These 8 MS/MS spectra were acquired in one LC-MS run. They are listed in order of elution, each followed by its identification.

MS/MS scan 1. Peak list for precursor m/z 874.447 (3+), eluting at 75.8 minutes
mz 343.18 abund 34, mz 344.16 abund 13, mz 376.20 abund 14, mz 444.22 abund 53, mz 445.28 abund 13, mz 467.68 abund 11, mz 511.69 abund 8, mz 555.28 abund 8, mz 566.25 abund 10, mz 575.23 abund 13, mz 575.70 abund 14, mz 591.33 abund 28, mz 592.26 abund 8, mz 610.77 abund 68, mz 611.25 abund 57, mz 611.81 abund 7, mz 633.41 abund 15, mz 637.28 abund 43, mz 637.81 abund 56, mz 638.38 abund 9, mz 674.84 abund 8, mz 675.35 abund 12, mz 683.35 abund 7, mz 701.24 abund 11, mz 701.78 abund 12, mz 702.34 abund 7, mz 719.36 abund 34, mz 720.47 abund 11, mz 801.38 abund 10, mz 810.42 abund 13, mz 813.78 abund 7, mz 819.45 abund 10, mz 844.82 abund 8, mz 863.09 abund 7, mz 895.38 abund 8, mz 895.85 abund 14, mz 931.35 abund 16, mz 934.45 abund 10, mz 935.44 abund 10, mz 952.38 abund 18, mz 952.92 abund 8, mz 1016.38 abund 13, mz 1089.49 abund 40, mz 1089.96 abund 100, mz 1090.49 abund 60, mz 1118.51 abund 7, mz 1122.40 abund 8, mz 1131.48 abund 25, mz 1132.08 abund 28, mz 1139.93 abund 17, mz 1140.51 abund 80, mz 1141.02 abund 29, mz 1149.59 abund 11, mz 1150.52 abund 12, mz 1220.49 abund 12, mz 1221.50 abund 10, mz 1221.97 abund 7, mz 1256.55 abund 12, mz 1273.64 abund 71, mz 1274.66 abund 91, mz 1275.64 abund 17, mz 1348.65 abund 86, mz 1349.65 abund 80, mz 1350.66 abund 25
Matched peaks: b17++ 1089.96; b10 1348.65; b18++ 1140.51; b10 iso1 1349.65; y11 1273.64; b9++ 610.77; y11++ 637.81; y4 444.22; y3 343.18; y6 719.36; y5 591.33; b15++ 952.38; b4 633.41; b1 376.20; b14++ 895.85; b16++ 1016.38; y4 iso1 445.28; b8++ 575.23; b9 1220.49; y12++ 701.78; y6 iso1 720.47; b8 1149.59; b9 iso1 1221.50; b5 819.45; y14++ or b5-H2O 801.38; b6 934.45; b10++ 674.84; y15++ 844.82; y5 iso1 592.26
Leading candidate: [TMTpro]-ALGSWDSQAQPSQEIQFTPAR
Certainty: 0.99

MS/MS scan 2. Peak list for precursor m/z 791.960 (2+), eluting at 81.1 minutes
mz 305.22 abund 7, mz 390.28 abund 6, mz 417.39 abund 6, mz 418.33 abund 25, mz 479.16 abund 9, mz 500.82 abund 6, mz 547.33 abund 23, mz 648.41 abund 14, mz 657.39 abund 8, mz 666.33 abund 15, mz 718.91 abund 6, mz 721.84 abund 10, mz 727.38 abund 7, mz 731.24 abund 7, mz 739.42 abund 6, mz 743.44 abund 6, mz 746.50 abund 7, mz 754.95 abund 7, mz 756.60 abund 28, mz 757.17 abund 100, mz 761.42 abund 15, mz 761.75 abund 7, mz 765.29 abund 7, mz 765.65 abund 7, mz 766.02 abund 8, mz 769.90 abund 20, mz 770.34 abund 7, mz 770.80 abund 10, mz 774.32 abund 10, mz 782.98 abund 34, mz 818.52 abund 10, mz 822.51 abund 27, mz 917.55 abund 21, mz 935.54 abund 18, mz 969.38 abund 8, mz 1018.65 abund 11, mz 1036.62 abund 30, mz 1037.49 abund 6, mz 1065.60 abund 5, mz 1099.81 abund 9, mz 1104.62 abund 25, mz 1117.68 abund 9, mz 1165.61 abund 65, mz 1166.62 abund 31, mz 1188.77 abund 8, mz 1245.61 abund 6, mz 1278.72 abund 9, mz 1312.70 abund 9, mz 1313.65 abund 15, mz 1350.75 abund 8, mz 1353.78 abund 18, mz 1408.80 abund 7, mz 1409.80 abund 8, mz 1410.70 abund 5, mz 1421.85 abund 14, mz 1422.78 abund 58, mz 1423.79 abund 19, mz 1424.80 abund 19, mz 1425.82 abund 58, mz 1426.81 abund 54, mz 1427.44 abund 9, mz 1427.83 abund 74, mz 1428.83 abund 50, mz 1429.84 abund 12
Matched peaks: y11 1165.61; prec-H2O++ 782.98; y11 iso1 1166.62; y10 1036.62; y8 822.51; b1 418.33; b2 547.33; b6 917.55; y9 935.54; b4 761.42; y6 666.33; b3 648.41; b7 1018.65; b5 818.52; b8 1117.68; b9 1188.77; b11 iso1 1409.80; b11 1408.80; y7 765.29; b4-H2O 743.44; y10 iso1 1037.49; a1 390.28; b10 1245.61
Leading candidate: [TMTpro]-LETLGVTVAGYR
Certainty: 0.99

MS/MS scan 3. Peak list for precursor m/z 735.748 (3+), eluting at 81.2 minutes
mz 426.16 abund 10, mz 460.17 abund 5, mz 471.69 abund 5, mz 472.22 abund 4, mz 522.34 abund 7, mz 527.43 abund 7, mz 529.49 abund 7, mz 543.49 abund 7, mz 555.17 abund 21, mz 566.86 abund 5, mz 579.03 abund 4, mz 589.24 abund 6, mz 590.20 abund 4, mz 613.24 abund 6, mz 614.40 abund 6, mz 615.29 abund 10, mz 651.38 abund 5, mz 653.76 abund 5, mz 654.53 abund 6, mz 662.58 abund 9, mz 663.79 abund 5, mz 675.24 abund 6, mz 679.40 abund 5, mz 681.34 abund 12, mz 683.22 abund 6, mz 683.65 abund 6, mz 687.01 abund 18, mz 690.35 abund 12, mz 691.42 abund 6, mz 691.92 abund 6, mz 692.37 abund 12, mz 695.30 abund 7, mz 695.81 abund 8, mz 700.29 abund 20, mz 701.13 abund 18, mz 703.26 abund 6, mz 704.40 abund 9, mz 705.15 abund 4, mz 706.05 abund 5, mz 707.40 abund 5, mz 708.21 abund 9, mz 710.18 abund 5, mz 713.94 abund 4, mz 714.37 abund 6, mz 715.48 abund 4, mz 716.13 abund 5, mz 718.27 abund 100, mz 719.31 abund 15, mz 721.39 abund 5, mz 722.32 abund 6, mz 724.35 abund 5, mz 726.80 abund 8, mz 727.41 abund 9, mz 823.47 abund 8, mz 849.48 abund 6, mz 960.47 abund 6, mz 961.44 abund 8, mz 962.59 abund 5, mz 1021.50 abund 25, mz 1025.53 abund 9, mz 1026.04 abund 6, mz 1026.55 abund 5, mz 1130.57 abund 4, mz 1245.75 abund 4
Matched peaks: b11++ 692.37; y7-H2O 704.40; y8 823.47; b6 849.48; y9 960.47; y7 722.32; b4 679.40; y14++ 707.40; y11 1130.57; b10 1245.75
Leading candidate: [TMTpro]-SVTSLGILGLHTAGQYGAR
Certainty: 0.90

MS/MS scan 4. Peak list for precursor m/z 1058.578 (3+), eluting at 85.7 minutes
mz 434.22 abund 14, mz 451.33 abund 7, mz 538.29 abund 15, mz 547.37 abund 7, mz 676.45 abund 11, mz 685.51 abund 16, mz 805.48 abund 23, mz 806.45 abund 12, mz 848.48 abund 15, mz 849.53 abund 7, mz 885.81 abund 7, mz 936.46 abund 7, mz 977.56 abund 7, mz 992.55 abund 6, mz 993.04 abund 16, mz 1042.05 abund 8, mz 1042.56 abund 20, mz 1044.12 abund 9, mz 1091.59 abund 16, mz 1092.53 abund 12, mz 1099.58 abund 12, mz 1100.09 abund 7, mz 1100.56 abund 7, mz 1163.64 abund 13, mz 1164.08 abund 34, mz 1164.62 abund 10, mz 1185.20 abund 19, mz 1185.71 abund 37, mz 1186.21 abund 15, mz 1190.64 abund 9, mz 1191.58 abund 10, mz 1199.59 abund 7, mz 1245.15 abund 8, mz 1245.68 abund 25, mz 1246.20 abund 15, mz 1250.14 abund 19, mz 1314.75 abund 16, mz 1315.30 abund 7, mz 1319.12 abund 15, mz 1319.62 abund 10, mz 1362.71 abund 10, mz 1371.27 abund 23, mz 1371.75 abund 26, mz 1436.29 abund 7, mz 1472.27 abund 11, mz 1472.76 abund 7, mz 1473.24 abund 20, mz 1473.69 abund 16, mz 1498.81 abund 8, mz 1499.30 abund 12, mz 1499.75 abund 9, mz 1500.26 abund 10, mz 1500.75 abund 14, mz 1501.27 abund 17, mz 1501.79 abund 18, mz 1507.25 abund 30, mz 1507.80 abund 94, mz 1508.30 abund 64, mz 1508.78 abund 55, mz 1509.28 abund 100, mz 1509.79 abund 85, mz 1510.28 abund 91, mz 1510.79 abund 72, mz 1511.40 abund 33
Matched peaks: b18++ 1164.08; b4 805.48; b16++ 1042.56; y18++ 1185.20; y19++ 1250.14; y6 1091.59; b15++ 993.04; y3 685.51; y2 538.29; y4 848.48; b20++ 1319.12; b1 434.22; b17++ 1099.58; y6 iso1 1092.53; b4 iso1 806.45; b3 676.45; y7 1190.64; b19++ 1245.15; b2 547.37; y4 iso1 849.53; b13++ 885.81; b14++ 936.46; y5 977.56; b8 1199.59; y1 451.33
Leading candidate: [TMTpro]-ELEEPVVVRPTSETIVNEYFSK[TMTpro]
Certainty: 0.99

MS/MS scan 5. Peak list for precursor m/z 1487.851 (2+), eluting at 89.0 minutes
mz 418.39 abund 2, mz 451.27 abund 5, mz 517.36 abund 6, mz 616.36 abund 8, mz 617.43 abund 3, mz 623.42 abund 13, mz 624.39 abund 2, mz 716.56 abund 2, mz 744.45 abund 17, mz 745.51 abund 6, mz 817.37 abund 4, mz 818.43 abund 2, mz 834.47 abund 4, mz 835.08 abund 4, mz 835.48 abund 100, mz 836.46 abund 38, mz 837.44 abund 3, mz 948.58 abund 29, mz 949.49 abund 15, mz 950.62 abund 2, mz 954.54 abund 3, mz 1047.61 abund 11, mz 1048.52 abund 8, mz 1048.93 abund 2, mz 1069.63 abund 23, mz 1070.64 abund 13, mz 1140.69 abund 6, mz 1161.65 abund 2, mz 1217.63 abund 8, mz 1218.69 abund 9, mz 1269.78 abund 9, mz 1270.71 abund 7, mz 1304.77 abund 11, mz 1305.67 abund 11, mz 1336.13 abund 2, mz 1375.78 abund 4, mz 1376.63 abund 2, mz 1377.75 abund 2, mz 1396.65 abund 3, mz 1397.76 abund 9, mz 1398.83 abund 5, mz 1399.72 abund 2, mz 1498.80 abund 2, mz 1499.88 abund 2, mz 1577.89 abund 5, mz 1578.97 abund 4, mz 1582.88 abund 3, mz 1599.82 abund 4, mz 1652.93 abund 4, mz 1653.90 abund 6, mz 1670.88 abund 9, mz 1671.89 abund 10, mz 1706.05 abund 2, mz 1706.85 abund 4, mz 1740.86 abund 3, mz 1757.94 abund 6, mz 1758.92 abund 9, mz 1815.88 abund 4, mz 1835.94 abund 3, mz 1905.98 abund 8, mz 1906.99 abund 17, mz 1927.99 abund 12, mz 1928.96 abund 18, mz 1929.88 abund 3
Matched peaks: y5 835.48; y5 iso1 836.46; y6 948.58; b7 1069.63; b4 744.45; y6 iso1 949.49; b7 iso1 1070.64; y3 623.42; b16 1927.99; y10 1304.77; y10 iso1 1305.67; y7 1047.61; b13 iso1 1671.89; b10 1397.76; b13 1670.88; b9 1269.78; y9 1217.63; y16 1905.98; b3 616.36; y7 iso1 1048.52; b9 iso1 1270.71; b14 1757.94; b8 1140.69; b13-NH3 1653.90; b4 iso1 745.51; b2 517.36; y1 451.27; b10 iso1 1398.83; y13 1577.89; b13-H2O 1652.93; y13 iso1 1578.97; b12 1599.82; y11 1375.78; y5-H2O 817.37; b3 iso1 617.43; b14-NH3 1740.86; b6 954.54; b12-NH3 1582.88; y14 1706.05; b11 1498.80; y11 iso1 1376.63; b11 iso1 1499.88; a4 716.56; y3 iso1 624.39; b1 418.39
Leading candidate: [TMTpro]-IVVQPLDAEQTTASGLVIPDTAK[TMTpro]
Certainty: 0.99

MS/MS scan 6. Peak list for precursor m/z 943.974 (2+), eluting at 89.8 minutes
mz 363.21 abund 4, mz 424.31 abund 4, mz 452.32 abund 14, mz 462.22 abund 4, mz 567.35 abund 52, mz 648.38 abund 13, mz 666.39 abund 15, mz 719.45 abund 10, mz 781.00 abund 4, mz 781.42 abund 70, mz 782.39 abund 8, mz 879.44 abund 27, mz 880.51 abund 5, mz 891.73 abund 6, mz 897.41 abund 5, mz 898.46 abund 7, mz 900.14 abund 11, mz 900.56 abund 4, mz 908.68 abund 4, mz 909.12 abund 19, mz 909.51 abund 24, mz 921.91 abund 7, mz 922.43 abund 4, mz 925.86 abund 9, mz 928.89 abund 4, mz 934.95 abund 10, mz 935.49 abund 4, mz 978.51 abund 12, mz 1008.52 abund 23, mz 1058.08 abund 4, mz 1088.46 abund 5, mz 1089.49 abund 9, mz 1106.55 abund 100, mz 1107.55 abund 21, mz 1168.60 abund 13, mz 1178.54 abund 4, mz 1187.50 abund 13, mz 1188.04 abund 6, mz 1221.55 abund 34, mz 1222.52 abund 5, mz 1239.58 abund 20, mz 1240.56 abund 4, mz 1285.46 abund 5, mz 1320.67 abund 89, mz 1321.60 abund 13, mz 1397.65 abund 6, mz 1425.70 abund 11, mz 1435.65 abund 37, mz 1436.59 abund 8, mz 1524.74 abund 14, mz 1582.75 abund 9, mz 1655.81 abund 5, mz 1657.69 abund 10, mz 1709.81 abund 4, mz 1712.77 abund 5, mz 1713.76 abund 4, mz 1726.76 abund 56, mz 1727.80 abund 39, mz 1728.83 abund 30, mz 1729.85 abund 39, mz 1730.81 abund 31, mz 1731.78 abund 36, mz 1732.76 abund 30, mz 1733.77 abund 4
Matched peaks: y9 1106.55; y11 1320.67; b4 781.42; b2 567.35; y12 1435.65; y10 1221.55; y7 879.44; b5 909.51; b6 1008.52; y9 iso1 1107.55; b8 1239.58; b3 666.39; b10 1524.74; b1 452.32; y5 or b3-H2O 648.38; b7 1168.60; y11 iso1 1321.60; y8 978.51; b9 1425.70; y6 719.45; prec-H2O++ 934.95; y9-NH3 1089.49; y12 iso1 1436.59; b4 iso1 782.39; a9 1397.65; y7 iso1 880.51; y9-H2O 1088.46; b12 1712.77; b8 iso1 1240.56; y4 462.22; b12 iso1 1713.76; y3 363.21; a1 424.31
Leading candidate: [TMTpro]-FDVDQVC[Carbamidomethyl]AWVTSR
Certainty: 0.99

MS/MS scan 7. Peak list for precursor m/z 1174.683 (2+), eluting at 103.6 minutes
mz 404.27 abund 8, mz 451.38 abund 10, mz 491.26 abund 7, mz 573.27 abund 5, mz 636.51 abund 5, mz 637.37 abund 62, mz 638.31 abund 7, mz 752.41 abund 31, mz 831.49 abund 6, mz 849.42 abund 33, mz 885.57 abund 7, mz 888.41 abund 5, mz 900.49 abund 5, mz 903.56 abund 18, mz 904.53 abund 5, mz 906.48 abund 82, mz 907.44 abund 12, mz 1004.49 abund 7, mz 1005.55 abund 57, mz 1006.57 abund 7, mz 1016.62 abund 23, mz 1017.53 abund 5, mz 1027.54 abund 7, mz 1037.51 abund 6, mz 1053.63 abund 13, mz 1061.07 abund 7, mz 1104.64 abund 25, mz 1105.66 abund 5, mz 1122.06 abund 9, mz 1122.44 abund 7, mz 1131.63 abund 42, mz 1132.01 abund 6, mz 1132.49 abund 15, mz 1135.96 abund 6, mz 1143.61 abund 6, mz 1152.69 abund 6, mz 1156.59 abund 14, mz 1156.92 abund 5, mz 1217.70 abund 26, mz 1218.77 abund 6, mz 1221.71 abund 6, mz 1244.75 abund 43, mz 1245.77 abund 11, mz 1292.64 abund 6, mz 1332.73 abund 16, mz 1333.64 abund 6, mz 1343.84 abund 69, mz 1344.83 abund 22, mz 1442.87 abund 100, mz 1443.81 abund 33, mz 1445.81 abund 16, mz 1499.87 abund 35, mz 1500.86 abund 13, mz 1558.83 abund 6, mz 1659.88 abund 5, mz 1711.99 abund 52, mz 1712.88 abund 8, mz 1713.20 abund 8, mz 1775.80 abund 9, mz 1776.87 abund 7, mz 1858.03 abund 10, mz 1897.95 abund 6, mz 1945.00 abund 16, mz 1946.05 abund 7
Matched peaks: b11 1442.87; y6 906.48; b10 1343.84; y3 637.37; y7 1005.55; b14 1711.99; b9 1244.75; b8 1131.63; b12 1499.87; y5 849.42; b11 iso1 1443.81; y4 752.41; y9 1217.70; y8 1104.64; b7 1016.62; b10 iso1 1344.83; b6 903.56; y11 1445.81; y10 1332.73; y16 1945.00; b12 iso1 1500.86; y6 iso1 907.44; b9 iso1 1245.77; y1 451.38; y15 1858.03; b1 404.27; b14 iso1 1712.88; b6-H2O 885.57; y3 iso1 638.31; b2 491.26; y7 iso1 1006.57; y16 iso1 1946.05; y5-H2O 831.49; y12 1558.83; y9 iso1 1218.77; b16 1897.95; y10 iso1 1333.64; b7 iso1 1017.53; b6 iso1 904.53; y13 1659.88; y6-H2O 888.41; y8 iso1 1105.66
Leading candidate: [TMTpro]-VSPTTIIDLVVGPDGEK[TMTpro]
Certainty: 0.99

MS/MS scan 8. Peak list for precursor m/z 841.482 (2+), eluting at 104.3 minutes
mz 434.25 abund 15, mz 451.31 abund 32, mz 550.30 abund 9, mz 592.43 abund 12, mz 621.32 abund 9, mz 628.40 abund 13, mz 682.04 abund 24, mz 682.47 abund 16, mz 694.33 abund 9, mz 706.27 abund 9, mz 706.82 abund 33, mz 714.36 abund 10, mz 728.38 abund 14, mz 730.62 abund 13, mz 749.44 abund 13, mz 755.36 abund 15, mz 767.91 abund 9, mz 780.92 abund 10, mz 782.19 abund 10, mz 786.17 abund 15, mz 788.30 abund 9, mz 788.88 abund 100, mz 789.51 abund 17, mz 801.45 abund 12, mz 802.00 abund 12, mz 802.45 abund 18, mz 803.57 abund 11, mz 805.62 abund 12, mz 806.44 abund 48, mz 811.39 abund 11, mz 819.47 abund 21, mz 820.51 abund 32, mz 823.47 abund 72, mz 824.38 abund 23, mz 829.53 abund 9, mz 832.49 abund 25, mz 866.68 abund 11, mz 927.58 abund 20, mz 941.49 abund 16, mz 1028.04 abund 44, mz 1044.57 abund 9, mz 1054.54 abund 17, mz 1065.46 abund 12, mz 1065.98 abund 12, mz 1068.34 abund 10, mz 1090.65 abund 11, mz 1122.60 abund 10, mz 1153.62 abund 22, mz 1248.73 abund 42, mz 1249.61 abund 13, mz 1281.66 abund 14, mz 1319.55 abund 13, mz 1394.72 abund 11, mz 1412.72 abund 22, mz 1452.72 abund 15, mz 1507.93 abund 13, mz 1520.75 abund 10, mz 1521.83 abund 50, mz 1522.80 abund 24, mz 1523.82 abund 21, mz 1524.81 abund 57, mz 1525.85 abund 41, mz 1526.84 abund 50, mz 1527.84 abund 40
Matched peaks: y10 1248.73; prec-H2O++ 832.49; b7 1153.62; y7 927.58; b6 1054.54; b5 941.49; b1 434.25; b4 755.36; b8 1281.66; b10 1507.93; y10 iso1 1249.61; y5 628.40; b3 592.43; y8 1090.65; b9 1394.72
Leading candidate: [TMTpro]-EGTYWLVQLLR
Certainty: 0.90

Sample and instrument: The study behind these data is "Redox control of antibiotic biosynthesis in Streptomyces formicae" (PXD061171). The material is from Streptomyces formicae. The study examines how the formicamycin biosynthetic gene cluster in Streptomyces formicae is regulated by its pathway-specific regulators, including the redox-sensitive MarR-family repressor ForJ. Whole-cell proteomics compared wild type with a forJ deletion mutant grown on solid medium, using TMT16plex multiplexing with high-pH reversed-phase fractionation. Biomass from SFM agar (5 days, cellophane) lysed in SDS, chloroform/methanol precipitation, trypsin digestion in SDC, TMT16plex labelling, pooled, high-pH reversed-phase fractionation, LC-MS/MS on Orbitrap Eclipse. Sample conditions: material: whole-cell biomass; medium: SFM agar; time: 5 days growth. Digestion enzyme: trypsin. Acquisition: CID on Orbitrap Eclipse. Fragment m/z values are accurate only to about 0.5.